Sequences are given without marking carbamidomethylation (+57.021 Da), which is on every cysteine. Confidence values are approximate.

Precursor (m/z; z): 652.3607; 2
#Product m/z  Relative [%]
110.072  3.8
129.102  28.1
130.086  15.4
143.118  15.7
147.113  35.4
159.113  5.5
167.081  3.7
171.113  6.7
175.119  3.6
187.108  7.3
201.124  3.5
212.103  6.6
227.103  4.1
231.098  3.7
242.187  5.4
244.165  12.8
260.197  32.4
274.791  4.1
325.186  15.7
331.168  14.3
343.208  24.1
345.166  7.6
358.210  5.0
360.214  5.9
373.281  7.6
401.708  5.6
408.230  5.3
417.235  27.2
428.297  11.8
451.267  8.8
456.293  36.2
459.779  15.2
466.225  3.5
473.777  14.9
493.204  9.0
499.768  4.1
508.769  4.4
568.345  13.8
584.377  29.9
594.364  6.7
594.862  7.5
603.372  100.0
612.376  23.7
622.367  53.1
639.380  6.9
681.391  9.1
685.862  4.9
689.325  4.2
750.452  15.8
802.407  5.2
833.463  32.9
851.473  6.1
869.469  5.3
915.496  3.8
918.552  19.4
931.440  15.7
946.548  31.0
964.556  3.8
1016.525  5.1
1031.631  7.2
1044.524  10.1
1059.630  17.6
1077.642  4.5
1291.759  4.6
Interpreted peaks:
147.113  y1
260.197  y2
373.281  y3
584.377  y5
187.108  b2
343.208  b3
456.293  b4
931.440  b8
466.225  b8++
1044.524  b9
129.102  y1-H2O
130.086  y1-NH3
242.187  y2-H2O
750.452  y7-H3PO4
622.367  b6-H3PO4
360.214  b7-H3PO4++
833.463  b8-H3PO4
417.235  b8-H3PO4++
946.548  b9-H3PO4
473.777  b9-H3PO4++
1059.630  b10-H3PO4
159.113  a2
428.297  a4
1016.525  a9
603.372  precursor-H3PO4++
212.103  PN internal
325.186  PNI internal
Candidate sequences:
1. SVRIPS(+79.97)PNILK	99%
Chemical formula: C55H99N16O18P; Calculated monoisotopic mass: 1302.7061 Da; Error: +0.6 ppm; Share of listed intensity explained: 68%; From protein: Zinc finger protein 318 (ZNF318, Q5VUA4); Protein positions: 2096-2106; Species: Homo sapiens; Neutral mass: 1302.707 Da; Residues whose order the peaks leave open: S1-V2, P5-S6, P7-N8

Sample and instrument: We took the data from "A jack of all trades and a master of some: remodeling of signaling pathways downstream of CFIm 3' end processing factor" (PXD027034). Taxon: Homo sapiens. Note that the instrument was Q Exactive HF.